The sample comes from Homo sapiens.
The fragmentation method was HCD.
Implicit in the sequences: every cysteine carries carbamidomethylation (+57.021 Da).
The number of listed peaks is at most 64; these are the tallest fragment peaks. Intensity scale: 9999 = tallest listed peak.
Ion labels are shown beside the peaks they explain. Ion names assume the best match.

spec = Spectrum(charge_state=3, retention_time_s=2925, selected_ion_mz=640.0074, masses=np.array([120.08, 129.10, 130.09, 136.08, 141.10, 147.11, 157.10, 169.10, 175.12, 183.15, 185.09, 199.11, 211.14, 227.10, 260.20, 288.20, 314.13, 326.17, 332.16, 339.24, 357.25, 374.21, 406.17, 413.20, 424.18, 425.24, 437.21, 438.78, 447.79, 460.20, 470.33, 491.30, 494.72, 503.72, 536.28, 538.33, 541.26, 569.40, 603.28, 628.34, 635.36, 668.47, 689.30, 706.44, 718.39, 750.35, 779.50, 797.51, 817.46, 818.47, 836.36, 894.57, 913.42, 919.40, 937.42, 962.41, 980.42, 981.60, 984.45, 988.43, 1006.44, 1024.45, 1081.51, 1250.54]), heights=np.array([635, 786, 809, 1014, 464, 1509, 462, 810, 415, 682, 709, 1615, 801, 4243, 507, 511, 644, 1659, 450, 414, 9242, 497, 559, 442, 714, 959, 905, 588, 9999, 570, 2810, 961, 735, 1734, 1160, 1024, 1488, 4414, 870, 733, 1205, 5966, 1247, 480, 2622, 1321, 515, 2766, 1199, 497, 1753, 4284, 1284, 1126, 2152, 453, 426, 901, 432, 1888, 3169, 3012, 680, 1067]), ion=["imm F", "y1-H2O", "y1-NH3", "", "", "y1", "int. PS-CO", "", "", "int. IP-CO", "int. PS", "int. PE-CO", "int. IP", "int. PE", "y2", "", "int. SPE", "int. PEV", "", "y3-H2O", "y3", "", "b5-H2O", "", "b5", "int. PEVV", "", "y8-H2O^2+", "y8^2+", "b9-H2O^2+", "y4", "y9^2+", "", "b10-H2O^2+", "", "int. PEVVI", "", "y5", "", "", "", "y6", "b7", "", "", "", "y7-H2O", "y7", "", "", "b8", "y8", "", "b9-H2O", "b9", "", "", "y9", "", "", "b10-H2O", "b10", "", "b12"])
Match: [Gln->pyro-Glu]-QAGPSQHFTSPEVVIPLK
Reliability: 0.99
Chemical formula: C88H136N22O26 | Mass error: +0.4 ppm | Explained intensity: 77% | Taxon: Homo sapiens | Precursor neutral mass: 1917.000 Da | Stretches of unproven order: Q1-S5, Q6-H7